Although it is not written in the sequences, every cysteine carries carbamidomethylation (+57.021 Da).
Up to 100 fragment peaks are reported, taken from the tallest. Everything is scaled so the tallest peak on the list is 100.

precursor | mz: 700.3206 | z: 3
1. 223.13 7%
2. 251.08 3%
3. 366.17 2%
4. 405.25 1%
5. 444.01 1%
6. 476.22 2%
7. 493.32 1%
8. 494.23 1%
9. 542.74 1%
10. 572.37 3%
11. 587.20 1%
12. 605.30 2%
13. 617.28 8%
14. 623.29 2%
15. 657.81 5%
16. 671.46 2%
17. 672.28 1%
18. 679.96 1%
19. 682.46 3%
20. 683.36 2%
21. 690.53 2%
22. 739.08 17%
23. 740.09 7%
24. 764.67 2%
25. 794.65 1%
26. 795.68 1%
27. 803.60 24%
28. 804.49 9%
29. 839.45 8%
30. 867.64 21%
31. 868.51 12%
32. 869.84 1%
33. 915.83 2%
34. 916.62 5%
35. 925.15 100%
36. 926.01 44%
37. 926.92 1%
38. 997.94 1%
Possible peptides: {"SYN[+0.9840]GAEYNDVVGKEPNWR": 0.95}
Elemental formula: C92H131N25O32
Bond coverage: 7 of 17
Measured neutral mass: 2097.940 Da
Residues the ladder does not order: G4-A5, N8-E14, P15-R18
Interpreted peaks: 223.13: a(2), 251.08: b(2), 572.37: y(4), 605.30: b(6)-18, 617.28: y(16)^3, 657.81: y(11)^2, 671.46: y(17)^3, 739.08: y(12)^2, 803.60: y(13)^2, 867.64: y(15)^2, 925.15: y(16)^2

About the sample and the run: In terms of species, the sample is from Arabidopsis thaliana. Digestion enzyme: trypsin. The data come from LTQ Orbitrap Velos. The fragment scans are low resolution (about ±0.5 m/z).